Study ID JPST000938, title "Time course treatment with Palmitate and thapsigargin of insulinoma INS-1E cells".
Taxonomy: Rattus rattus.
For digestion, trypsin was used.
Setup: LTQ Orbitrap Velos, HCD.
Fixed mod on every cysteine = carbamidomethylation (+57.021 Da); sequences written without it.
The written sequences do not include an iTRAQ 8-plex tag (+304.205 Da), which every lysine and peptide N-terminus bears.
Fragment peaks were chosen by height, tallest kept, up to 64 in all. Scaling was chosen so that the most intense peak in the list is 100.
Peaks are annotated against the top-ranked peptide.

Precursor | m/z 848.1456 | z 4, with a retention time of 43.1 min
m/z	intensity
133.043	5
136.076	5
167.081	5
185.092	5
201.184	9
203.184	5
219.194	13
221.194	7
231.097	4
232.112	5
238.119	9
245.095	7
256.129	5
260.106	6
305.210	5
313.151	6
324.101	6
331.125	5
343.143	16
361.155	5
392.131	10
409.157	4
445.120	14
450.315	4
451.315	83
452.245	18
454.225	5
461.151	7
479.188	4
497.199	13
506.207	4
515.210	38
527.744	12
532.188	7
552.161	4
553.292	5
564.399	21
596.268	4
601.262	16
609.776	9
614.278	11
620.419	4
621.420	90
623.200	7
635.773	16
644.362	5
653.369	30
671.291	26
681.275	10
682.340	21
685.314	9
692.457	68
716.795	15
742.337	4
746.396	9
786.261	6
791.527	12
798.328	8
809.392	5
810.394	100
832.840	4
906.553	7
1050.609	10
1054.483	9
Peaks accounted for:
- 451.315: y1 +K
- 564.399: y2 +I
- 621.420: y3 +G
- 692.457: y4 +A
- 791.527: y5 +V
- 906.553: y6 +D
- 1050.609: y8 +GS
- 653.369: y11^2 +PSA
- 452.245: b1 +M(+15.99)
- 553.292: b2 +T
- 682.340: b3 +E
- 810.394: b4 +Q
- 644.362: y11-H2O^2
- 746.396: b4-CH4SO
- 167.081: PS-H2O internal
- 185.092: PS internal
- 231.097: TE internal
- 232.112: CV-CO internal
- 238.119: PSA-H2O internal
- 256.129: PSA internal
- 260.106: CV internal
- 313.151: PSAG internal
- 324.101: YC internal
- 331.125: AGSD internal
- 343.143: CVT-H2O internal
- 361.155: CVT internal
- 515.210: PSAGSD internal
- 133.043: C(cam) immonium
- 136.076: Y immonium
- 305.210: cleaved tag
Peptide call: M(+15.99)TEQLMM(+15.99)CAYCVTEPSAGSDVAGIK
Est. probability: 0.70
Other candidates: M(+15.99)TEQLM(+15.99)MCAYCVTEPSAGSDVAGIK - 0.20
From protein: Medium-chain specific acyl-CoA dehydrogenase, mitochondrial (Acadm, A6HWP6)
Protein positions: 149-173
Measured neutral mass: 3388.553 Da